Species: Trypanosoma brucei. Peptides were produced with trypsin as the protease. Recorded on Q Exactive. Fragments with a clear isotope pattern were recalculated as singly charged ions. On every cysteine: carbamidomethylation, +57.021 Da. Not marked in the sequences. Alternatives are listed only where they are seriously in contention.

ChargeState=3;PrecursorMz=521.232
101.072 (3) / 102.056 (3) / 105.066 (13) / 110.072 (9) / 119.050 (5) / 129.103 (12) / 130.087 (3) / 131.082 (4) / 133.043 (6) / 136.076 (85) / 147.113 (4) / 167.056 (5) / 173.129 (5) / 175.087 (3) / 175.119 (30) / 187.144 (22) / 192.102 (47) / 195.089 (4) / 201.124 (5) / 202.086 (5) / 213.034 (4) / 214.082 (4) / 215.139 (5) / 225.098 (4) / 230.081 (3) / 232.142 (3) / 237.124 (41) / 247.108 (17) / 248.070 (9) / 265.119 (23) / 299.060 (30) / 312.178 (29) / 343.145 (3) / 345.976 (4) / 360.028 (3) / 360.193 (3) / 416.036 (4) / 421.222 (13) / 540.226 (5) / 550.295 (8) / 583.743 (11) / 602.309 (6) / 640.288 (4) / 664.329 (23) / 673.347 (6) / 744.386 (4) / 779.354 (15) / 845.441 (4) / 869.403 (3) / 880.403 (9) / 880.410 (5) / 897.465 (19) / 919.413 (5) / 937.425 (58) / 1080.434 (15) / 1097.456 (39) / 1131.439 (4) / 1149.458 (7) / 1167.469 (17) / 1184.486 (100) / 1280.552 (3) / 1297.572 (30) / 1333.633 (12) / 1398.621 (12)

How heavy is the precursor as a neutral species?
Subtract 1.00728 from the m/z and multiply the result by 3: 1560.674 Da.

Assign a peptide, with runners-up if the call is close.
  YTISCGTDNTHHR	0.99

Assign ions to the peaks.
* 110.072 = imm H
* 133.043 = imm C(cam)
* 136.076 = imm Y
* 173.129 = internal IS-CO
* 175.119 = y1
* 187.144 = internal TI-CO
* 201.124 = internal IS
* 215.139 = internal TI
* 237.124 = a2
* 247.108 = b2-H2O
* 248.070 = internal SC
* 265.119 = b2
* 312.178 = y2
* 360.193 = b3-H2O
* 540.226 = y9-H2O 2+
* 583.743 = y10-H2O 2+
* 640.288 = y11-H2O 2+
* 664.329 = y5
* 779.354 = y6
* 880.403 = y7
* 919.413 = y8-H2O
* 937.425 = y8
* 1080.434 = y9-NH3
* 1097.456 = y9
* 1167.469 = y10-NH3
* 1184.486 = y10
* 1280.552 = y11-NH3
* 1297.572 = y11
* 1398.621 = y12

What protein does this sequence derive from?
Acidic phosphatase, putative (Tb05.30F7.630, Q57VF1), residues 194 to 206.

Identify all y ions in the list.
y1, y2, y5, y6, y7, y8, y9, y10, y11 and y12.